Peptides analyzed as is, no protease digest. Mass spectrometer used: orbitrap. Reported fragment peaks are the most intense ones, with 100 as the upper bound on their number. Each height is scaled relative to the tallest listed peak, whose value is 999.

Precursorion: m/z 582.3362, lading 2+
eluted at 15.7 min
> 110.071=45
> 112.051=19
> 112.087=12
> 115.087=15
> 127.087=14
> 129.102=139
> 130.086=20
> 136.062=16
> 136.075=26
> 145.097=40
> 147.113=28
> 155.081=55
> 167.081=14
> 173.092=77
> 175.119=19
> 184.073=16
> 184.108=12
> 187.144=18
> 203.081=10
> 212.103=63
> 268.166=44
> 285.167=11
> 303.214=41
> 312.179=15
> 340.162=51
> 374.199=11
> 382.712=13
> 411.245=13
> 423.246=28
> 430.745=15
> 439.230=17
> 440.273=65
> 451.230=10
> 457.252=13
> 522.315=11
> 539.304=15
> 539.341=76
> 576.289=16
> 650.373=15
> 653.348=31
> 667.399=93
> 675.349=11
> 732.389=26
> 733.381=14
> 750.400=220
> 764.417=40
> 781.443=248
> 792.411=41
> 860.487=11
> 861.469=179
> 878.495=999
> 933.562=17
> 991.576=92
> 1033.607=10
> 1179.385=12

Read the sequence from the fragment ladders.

With m/z 582.3362 and charge 2+, the precursor has a neutral mass of 1162.658 Da.

We read the y series from the C-terminus, starting from water plus a proton (19.018):
y1 147.113: +128.095 = K
y2 303.214: +156.101 = R
y3 440.273: +137.059 = H
y4 539.341: +99.068 = V
y5 667.399: +128.058 = Q
y6 781.443: +114.044 = N
y7 878.495: +97.052 = P
y8 991.576: +113.081 = L/I
From the last y ion up to MH+: 172.09 = a gap consistent with A + T

What the steps support is (172.09 Da)LPNQVHRK; they leave the rest open. Read L as L or I.

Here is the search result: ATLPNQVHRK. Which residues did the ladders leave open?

AT weighs 172.085, for the gap of 172.09.
Its calculated mass is 1162.657 Da, and the precursor gives 1162.658.

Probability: 0.99
Peak assignments:
110.07 imm. H
112.09 imm. R-NH3
129.10 y1-H2O
130.09 y1-NH3
145.10 a2
147.11 y1
155.08 b2-H2O
173.09 b2
184.11 int. PN-CO
212.10 int. PN
268.17 b3-H2O
303.21 y2
340.16 int. PNQ
382.71 y6-NH3++
423.25 y3-NH3
439.23 int. PNQV
440.27 y3
522.32 y4-NH3
539.34 y4
576.29 int. PNQVH
650.37 y5-NH3
667.40 y5
732.39 int. PNQVHR
764.42 y6-NH3
781.44 y6
878.50 y7
991.58 y8